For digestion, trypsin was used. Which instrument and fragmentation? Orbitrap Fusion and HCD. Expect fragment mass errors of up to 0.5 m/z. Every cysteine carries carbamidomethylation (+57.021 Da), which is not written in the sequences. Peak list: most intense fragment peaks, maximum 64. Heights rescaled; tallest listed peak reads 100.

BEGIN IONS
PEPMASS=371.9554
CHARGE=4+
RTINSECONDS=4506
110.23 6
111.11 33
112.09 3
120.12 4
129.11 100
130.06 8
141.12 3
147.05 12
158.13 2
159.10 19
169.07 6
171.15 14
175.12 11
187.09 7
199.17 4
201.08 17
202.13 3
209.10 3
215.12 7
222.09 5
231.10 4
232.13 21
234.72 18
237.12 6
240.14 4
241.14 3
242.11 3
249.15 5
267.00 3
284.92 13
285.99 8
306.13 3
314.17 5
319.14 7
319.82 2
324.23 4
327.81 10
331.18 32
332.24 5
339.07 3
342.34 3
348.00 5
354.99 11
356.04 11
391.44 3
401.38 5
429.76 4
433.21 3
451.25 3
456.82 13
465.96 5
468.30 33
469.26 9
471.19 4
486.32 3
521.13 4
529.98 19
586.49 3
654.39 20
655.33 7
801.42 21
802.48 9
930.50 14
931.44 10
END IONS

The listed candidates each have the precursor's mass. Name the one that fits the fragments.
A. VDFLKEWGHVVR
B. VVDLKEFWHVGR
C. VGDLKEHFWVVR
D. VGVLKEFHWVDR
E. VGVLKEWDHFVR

B
The b and y ions that match come to 4 for A, 18 for B, 3 for C, 4 for D and 5 for E.

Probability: 99%
Annotated peaks: {"120.12": "immonium F", "159.10": "immonium W", "171.15": "a2", "175.12": "y1", "199.17": "b2", "215.12": "y2-NH3", "232.13": "y2", "234.72": "y4^2", "327.81": "y5^2", "331.18": "y3", "401.38": "y6^2", "451.25": "y4-NH3", "456.82": "y7-H2O^2 or y11-H2O^3", "465.96": "y7^2", "468.30": "y4", "469.26": "y4 13C", "529.98": "y8^2", "586.49": "y9^2", "654.39": "y5", "655.33": "y5 13C", "801.42": "y6", "802.48": "y6 13C", "930.50": "y7", "931.44": "y7 13C"}